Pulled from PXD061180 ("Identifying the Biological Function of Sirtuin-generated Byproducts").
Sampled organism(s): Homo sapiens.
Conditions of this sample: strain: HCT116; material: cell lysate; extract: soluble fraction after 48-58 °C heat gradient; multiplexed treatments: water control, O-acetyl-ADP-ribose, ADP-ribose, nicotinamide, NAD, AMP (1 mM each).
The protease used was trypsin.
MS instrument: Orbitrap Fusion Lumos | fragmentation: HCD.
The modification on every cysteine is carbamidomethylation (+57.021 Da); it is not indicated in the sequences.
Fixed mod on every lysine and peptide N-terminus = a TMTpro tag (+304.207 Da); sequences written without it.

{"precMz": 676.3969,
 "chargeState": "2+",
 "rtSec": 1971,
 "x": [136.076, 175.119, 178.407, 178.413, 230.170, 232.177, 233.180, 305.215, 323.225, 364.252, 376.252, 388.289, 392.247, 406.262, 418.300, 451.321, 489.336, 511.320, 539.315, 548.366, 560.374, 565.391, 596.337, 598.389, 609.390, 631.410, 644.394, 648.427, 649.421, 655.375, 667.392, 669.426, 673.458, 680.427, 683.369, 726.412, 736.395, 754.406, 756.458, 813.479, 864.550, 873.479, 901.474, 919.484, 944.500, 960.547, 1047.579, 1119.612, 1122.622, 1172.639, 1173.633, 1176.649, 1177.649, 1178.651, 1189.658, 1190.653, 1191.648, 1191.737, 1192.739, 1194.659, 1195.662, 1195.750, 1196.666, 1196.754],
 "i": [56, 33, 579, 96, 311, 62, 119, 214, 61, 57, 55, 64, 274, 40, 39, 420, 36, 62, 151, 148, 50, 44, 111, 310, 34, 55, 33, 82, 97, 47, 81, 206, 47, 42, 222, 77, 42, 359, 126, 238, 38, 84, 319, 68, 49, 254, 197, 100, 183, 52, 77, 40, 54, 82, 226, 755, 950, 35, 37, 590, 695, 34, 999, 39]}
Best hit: SFGSAFK
Probability: 99%
Mods: only the fixed ones | Elemental formula: C51[13C]14H100N10[15N]4O16 | Explained intensity: 33% | Bond coverage: 6 of 6 | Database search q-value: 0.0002 | Source protein: A-kinase anchor protein 11 (AKAP11, Q9UKA4) | Order not fixed by the main ion series: none
Peak assignments: y1 +K (451.32) | y2 +F (598.39) | y3 +A (669.43) | y4 +S (756.46) | y5 +G (813.48) | y6 +F (960.55) | b1 +S (392.25) | b2 +F (539.32) | b3 +G (596.34) | b4 +S (683.37) | b5 +A (754.41) | b6 +F (901.47) | b5-H2O (736.40) | a1 (364.25) | a2 (511.32) | a4 (655.38) | a5 (726.41) | a6 (873.48) | prec-H2O(2+) (667.39) | cleaved tag (305.22)